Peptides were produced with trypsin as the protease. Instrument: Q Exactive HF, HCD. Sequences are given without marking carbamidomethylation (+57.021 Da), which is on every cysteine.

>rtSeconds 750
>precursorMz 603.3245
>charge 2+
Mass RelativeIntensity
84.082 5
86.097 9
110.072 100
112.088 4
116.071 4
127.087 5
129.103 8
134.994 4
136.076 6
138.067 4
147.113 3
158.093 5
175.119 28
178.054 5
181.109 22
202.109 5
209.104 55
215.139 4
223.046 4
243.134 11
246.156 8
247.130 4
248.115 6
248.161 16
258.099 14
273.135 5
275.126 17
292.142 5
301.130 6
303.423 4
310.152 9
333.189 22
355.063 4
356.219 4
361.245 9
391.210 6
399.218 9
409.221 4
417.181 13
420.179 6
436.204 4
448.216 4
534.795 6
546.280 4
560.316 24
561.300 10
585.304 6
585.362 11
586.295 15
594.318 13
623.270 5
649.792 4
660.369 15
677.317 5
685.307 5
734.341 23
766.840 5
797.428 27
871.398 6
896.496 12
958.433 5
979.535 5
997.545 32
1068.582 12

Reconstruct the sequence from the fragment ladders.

Given a precursor m/z of 603.3245 and a charge of 2+, the neutral mass equals 1204.634 Da.

The y-ion series, read from the C-terminus, with a start of 19.018 (water plus a proton):
y1 175.119: +156.101 = R
y3 333.189: +158.070 = a gap (could be A + S, or G + T, in either order)
y4 448.216: +115.027 = D
y5 561.300: +113.084 = L/I
y6 660.369: +99.069 = V
y7 797.428: +137.059 = H
y8 896.496: +99.068 = V
y9 997.545: +101.049 = T
y10 1068.582: +71.037 = A
Going from the last y ion to the whole peptide (MH+): 137.06 = H

b ladder (N-terminus first), start = proton (1.007):
b2 209.104: +208.097 = a gap (could be A + H, in either order)
b3 310.152: +101.048 = T
b4 409.221: +99.069 = V
b5 546.280: +137.059 = H

These steps get as far as HATVHVLD[gap 158.070]R, leaving the gaps open. L stands for leucine or isoleucine, which have the same mass.

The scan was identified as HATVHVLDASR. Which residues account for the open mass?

158.070 Da is AS, whose residues add up to 158.069.
Peptide mass: 1204.631 Da (calculated).

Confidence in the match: 0.99
Identified fragments: 110.072 [Imm-H] | 209.104 [b2] | 997.545 [y9] | 175.119 [y1] | 797.428 [y7] | 181.109 [a2] | 333.189 [y3] | 660.369 [y6] | 594.318 [p-H2O(2+)] | 896.496 [y8] | 1068.582 [y10] | 561.300 [y5] | 86.097 [Imm-L/I] | 310.152 [b3] | 399.218 [y7(2+)] | 391.210 [b4-H2O] | 534.795 [y10(2+)] | 292.142 [b3-H2O] | 979.535 [y9-H2O] | 158.093 [y1-NH3] | 409.221 [b4] | 448.216 [y4] | 112.088 [Imm-R-NH3] | 546.280 [b5]